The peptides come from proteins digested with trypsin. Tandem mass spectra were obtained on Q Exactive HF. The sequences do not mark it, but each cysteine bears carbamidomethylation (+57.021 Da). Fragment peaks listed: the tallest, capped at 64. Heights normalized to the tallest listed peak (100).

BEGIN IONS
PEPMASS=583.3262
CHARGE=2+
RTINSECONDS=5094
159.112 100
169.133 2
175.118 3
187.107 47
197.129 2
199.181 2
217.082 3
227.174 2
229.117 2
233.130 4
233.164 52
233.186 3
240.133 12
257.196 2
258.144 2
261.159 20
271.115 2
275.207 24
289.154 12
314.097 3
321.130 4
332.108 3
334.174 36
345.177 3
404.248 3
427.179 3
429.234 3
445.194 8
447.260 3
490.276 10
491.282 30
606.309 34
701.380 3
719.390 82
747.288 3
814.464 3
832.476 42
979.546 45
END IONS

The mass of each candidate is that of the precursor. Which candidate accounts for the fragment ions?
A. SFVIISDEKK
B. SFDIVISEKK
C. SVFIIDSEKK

SVFIIDSEKK, labeled C. b and y ions matched in the spectrum: 7 for A, 3 for B and 11 for C.

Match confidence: 99%
Fragment assignments: 159.112: a(2), 187.107: b(2), 199.181: int. II-28, 217.082: int. SE, 227.174: int. II, 229.117: int. ID, 233.164: int. FI-28, 240.133: int. EK-18, 257.196: y(2)-18, 258.144: int. EK, 261.159: int. FI, 275.207: y(2), 314.097: int. DSE-18, 332.108: int. DSE, 334.174: b(3), 345.177: int. SEK, 404.248: y(3), 429.234: int. IIDS, 445.194: int. IDSE, 447.260: b(4), 490.276: y(8)^2+, 491.282: y(4), 606.309: y(5), 701.380: y(6)-18, 719.390: y(6), 814.464: y(7)-18, 832.476: y(7), 979.546: y(8)